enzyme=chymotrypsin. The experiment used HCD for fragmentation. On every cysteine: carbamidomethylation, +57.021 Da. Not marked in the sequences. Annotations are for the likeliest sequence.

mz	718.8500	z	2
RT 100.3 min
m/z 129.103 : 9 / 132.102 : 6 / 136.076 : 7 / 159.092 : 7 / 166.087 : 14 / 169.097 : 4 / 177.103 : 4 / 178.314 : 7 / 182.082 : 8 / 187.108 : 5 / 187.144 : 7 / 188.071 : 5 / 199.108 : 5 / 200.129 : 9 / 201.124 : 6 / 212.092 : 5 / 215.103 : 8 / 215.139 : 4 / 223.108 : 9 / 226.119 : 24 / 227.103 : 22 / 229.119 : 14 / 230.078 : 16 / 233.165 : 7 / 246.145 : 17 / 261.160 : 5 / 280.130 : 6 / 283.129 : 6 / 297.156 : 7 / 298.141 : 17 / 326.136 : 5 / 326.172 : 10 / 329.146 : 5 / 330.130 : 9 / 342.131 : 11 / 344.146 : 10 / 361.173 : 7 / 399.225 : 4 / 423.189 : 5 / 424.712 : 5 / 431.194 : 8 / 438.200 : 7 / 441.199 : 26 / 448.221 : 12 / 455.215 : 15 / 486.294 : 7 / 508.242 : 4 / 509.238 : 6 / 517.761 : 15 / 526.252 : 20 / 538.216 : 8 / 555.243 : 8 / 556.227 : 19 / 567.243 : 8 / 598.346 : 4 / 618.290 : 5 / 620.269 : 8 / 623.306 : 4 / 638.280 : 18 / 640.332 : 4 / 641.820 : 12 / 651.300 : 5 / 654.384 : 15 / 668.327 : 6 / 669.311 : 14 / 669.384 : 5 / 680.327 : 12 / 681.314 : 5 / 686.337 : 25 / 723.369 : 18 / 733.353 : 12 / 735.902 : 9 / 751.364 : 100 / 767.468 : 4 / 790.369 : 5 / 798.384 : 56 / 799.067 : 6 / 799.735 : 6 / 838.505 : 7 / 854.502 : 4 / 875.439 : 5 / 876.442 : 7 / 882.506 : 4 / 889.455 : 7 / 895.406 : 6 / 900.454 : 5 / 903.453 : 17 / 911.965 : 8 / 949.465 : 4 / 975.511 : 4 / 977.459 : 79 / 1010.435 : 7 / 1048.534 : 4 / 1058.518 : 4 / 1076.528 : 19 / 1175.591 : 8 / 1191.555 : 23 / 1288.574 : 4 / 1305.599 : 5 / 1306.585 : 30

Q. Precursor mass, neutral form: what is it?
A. Take the m/z, subtract 1.00728, multiply what remains by 2, and you get 1435.685 Da.

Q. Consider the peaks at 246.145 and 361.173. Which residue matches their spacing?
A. The residue mass of aspartate (D) is 115.027, which matches the gap of 115.028.

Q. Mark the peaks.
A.
751.364: b7
977.459: b9
441.199: int. PEVD
686.337: y6
1191.555: b11
1076.528: b10
638.280: b6
723.369: a7
246.145: y2
455.215: int. PDEL
229.119: y2-NH3
669.311: y6-NH3
733.353: b7-H2O
680.327: int. PQPDEL
342.131: int. PDE
326.172: int. PEV
344.146: y3-NH3
620.269: b6-H2O
567.243: int. PQPDE
555.243: int. PEVDN
438.200: int. PQPD
297.156: b3
361.173: y3
668.327: y6-H2O
280.130: b3-NH3
132.102: y1
509.238: b5
1305.599: b12
681.314: int. PDELPE
329.146: int. VDN
1058.518: b10-H2O
1048.534: a10
1288.574: b12-NH3
169.097: b2
949.465: a9

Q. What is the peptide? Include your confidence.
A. APQPDELPEVDNL
Probability: 0.98

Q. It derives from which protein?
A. Monocyte differentiation antigen CD14 (CD14, P08571), residues 312 to 324.